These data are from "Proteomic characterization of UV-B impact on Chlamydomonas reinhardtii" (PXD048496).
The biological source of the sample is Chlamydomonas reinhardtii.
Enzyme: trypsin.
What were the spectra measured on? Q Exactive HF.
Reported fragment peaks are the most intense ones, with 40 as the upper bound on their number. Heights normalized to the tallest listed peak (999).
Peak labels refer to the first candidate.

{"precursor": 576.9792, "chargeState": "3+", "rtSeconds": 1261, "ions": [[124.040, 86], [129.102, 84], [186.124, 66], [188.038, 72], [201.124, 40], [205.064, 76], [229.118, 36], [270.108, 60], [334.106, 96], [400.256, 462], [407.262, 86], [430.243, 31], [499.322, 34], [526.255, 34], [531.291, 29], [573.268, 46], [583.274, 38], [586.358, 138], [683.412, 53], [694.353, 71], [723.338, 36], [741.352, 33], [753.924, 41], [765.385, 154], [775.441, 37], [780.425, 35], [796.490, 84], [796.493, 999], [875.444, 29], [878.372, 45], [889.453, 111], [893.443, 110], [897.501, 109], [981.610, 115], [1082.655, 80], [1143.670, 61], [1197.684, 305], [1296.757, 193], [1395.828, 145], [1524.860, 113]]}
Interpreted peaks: 400.256 is y(4), 499.322 is y(5), 586.358 is y(6), 796.493 is y(8), 981.610 is y(10), 1082.655 is y(11), 1197.684 is y(12), 1296.757 is y(13), 1395.828 is y(14), 1524.860 is y(15), 205.064 is b(2), 334.106 is b(3), 129.102 is y(1)-H2O, 186.124 is y(2)-H2O, 753.924 is y(15)-H2O++, 270.108 is b(3)-CH4SO, 583.274 is b(6)-CH4SO, 201.124 is internal LS, 229.118 is internal EV
Candidate: GM(ox)EVVDTGKPLSVPVGK
Reliability: firm, 99%
Runners-up: -
Formula: C75H129N19O25S
Theoretical neutral mass: 1727.9128 Da
Precursor mass error: +1.7 ppm
Matched intensity: 70%
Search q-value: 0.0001
Neutral mass: 1727.916 Da